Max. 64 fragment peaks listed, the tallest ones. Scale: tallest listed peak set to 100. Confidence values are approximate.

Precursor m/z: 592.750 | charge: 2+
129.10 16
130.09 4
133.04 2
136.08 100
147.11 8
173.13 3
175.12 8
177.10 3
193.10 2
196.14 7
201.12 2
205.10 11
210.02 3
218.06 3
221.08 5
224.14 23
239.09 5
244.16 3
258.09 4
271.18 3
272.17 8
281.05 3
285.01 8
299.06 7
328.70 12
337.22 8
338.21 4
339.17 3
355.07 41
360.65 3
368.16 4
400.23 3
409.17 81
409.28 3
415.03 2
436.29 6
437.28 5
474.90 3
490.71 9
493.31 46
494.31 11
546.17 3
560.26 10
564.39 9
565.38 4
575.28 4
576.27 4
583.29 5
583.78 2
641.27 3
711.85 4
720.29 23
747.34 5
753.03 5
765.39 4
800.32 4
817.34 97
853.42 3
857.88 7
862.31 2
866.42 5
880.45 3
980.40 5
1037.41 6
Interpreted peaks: 175.12 y1 +R | 272.17 y2 +P | 400.23 y3 +Q | 560.26 y4 +C[Carbamidomethyl] | 720.29 y5 +C[Carbamidomethyl] | 360.65 y5++ | 817.34 y6 +P | 409.17 y6++ | 980.40 y7 +Y | 490.71 y7++ | 205.10 b2 +FG | 368.16 b3 +Y | 800.32 y6-NH3 | 177.10 a2 | 258.09 internal PC[Carbamidomethyl] | 546.17 internal PC[Carbamidomethyl]C[Carbamidomethyl]Q | 133.04 Imm-C(cam) | 136.08 Imm-Y
Rank 1: FGYPC[Carbamidomethyl]C[Carbamidomethyl]QPR 0.99
Mods: carbamidomethylation on C5 and carbamidomethylation on C6 | Intensity explained: 54% | Neutral mass: 1183.485 Da | Order taken from the database: F1-G2

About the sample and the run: Sample: Cricetulus griseus. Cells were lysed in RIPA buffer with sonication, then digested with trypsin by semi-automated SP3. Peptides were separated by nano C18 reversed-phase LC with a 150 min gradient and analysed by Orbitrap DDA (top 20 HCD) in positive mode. Sample conditions: strain: CHO-K1 (monoclonal antibody producing); material: cells; medium: SFM-II; treatment: 37 °C (no shift). Protein digestion was performed with trypsin. Data were collected with HCD fragmentation on Orbitrap Eclipse.